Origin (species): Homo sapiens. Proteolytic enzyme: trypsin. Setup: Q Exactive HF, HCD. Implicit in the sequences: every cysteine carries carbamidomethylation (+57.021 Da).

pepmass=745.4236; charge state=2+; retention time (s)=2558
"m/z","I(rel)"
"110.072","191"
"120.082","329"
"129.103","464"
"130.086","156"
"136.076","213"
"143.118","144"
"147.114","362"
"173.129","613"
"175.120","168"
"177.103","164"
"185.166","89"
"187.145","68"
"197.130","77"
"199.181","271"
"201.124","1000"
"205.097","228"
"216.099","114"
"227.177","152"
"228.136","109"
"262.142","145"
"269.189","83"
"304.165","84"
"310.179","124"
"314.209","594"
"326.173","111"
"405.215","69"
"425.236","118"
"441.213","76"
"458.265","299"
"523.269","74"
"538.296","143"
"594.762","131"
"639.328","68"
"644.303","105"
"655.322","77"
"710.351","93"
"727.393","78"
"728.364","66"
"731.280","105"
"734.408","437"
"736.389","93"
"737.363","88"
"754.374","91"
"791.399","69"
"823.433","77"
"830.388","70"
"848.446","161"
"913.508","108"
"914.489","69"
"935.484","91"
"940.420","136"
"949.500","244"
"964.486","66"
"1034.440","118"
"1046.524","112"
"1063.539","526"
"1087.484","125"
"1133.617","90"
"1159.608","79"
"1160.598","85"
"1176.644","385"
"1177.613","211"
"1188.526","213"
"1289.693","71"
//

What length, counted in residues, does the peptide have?
Its length is 13 residues.

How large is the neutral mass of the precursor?
Neutral mass: 1488.833 Da; formula: (m/z − 1.00728) × 2.

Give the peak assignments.
129.103 y1-H2O+ | 130.086 y1-NH3+ | 136.076 immonium Y | 147.114 y1+ | 173.129 a2+ | 197.130 int(PV) | 199.181 int(LI-CO) | 201.124 b2+ | 216.099 int(NT) | 227.177 int(LI) | 228.136 int(IN) | 310.179 y2+ | 314.209 b3+ | 326.173 int(PVE) | 523.269 y9-H2O++ | 538.296 y4+ | 734.408 y6+ | 848.446 y7+ | 949.500 y8+ | 1046.524 y9-NH3+ | 1063.539 y9+ | 1159.608 y10-NH3+ | 1176.644 y10+ | 1289.693 y11+

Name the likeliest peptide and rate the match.
SLIINTNPVEVYK
Confidence: 99%

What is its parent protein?
Ras GTPase-activating-like protein IQGAP2 (IQGAP2, Q13576), residues 997 to 1009.

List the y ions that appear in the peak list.
y1, y2, y4, y6, y7, y8, y9, y10 and y11.

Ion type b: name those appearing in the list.
b2 and b3.

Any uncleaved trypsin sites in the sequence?
There are none.